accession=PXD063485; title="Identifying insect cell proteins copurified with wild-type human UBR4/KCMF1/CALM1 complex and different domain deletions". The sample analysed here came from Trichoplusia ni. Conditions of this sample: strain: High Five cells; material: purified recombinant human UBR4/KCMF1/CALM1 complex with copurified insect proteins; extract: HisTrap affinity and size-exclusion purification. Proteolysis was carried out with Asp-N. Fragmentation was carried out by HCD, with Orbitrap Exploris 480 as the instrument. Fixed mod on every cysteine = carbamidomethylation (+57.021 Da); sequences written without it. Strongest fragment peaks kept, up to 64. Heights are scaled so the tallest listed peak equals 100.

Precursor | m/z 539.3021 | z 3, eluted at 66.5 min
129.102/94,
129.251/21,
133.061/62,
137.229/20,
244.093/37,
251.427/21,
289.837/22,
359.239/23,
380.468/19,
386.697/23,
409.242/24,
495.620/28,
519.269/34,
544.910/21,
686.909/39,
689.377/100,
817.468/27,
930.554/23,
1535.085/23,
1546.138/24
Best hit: DQNSKILKGLCALR
Confidence: highly likely
Other contenders: none found
Mods: only the fixed ones
Calculated monoisotopic mass: 1614.8876 Da
Matched intensity: 45%
Cleavages seen: 6 of 13
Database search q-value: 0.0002
Observed mass: 1614.884 Da
Peaks accounted for:
  244.093 b(2)+
  359.239 y(3)+
  409.242 y(7)++
  519.269 y(4)+
  686.909 y(12)++
  689.377 y(6)+
  817.468 y(7)+
  930.554 y(8)+